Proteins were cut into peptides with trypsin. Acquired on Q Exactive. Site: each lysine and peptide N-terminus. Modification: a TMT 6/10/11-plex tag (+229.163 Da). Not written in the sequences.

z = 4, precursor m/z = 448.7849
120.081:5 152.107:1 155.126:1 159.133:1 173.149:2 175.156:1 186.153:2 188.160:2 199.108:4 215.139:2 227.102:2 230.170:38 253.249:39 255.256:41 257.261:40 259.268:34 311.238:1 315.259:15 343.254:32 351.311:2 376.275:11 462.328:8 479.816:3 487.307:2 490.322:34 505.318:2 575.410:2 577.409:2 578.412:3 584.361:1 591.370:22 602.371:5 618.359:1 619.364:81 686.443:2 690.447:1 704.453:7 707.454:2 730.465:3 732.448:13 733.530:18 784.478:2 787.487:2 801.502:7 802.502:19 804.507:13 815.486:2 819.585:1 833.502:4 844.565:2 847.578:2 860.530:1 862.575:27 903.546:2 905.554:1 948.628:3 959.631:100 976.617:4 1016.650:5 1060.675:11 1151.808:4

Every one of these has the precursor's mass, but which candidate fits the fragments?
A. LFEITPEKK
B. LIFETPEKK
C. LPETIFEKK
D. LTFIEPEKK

LFEITPEKK (A). Matched b and y ions by option: 10 for A, 8 for B, 5 for C and 8 for D.

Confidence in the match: 0.99
Fragment annotation: 376.275 y1 | 733.530 y2 | 862.575 y3 | 959.631 y4 | 1060.675 y5 | 343.254 b1 | 490.322 b2 | 619.364 b3 | 732.448 b4 | 833.502 b5 | 844.565 y3-18 | 815.486 b5-18 | 315.259 a1 | 462.328 a2 | 591.370 a3 | 704.453 a4 | 199.108 internal TP | 215.139 internal IT | 227.102 internal PE | 487.307 internal EK | 584.361 internal PEK | 120.081 imm(F) | 230.170 cleaved tag